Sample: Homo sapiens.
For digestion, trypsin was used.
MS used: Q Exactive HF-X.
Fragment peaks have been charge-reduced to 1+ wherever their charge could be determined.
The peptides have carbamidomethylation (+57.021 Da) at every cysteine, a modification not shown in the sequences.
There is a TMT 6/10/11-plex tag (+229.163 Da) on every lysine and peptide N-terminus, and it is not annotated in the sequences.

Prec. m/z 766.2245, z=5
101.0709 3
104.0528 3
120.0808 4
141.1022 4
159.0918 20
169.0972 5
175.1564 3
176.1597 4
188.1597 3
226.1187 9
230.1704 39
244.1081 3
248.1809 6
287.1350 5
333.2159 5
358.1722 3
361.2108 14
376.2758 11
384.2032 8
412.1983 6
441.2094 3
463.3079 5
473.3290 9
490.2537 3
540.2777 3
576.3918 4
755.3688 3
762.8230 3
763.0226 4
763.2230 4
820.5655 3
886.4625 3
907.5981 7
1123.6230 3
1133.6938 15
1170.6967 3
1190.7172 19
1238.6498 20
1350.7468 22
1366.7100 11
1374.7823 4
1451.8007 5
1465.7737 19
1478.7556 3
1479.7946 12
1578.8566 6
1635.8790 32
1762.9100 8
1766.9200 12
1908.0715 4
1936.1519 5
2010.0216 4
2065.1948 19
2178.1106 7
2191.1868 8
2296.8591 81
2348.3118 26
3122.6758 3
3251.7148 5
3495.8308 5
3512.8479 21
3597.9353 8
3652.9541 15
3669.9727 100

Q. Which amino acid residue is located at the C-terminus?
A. That is lysine (K).

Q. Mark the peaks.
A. y1 (376.2758), y2 (463.3079), y3 (576.3918), y10 (1936.1519), y11 (2065.1948), y14 (2348.3118), b1 (361.2108), b2 (490.2537), b5 (1123.6230), b6 (1238.6498), b7 (1366.7100), b8 (1479.7946), b11 (1762.9100), b18 (3122.6758), b19 (3251.7148), a1 (333.2159), a8 (1451.8007), precursor-NH3^5 (762.8230), Q immonium (101.0709), M immonium (104.0528), F immonium (120.0808), whole tag (230.1704), precursor-NH3^5 M+1 (763.0226), precursor-NH3^5 M+2 (763.2230)

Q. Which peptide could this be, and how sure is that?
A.
1) MEEFKDQLPADECNKLKEEISK - 99%

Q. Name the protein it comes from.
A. Stress-70 protein, mitochondrial (HSPA9, P38646), residues 596 to 617.